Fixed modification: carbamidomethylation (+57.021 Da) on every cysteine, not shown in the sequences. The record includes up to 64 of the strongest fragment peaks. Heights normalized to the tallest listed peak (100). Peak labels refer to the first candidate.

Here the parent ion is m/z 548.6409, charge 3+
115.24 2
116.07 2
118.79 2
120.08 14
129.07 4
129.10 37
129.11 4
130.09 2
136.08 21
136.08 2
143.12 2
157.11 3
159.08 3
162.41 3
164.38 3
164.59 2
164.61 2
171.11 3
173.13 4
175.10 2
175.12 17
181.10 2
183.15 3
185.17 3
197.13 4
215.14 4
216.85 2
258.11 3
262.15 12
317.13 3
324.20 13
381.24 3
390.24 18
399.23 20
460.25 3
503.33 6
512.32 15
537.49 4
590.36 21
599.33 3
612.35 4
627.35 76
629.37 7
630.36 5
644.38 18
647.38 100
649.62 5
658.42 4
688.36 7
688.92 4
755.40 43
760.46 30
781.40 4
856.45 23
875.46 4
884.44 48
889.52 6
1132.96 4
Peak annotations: 175.12 = y1 | 262.15 = y2 | 390.24 = y3 | 503.33 = y4 | 590.36 = y5 | 647.38 = y6 | 324.20 = y6++ | 760.46 = y7 | 399.23 = b3 | 512.32 = b4 | 627.35 = b5 | 755.40 = b6 | 884.44 = b7 | 157.11 = y1-H2O | 629.37 = y6-H2O | 630.36 = y6-NH3 | 129.11 = a1 | 856.45 = a7 | 143.12 = int. LG-CO | 171.11 = int. LG | 258.11 = int. QE
Sequences that fit: {"RLELDQELGSLKSR": "high"}
Modifications: none
Chemical formula: C69H122N22O24
Mass error: +0.4 ppm
Intensity explained: 70%
Cleavages seen: 11 of 13
Order not shown by the fragments: R1-E3

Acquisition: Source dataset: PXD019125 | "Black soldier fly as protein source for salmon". Sample from Salmo salar. Conditions of this sample: material: skin mucus; time: 7 weeks of feeding. Digestion enzyme: trypsin. MS2 spectra: HCD, acquired on Q Exactive.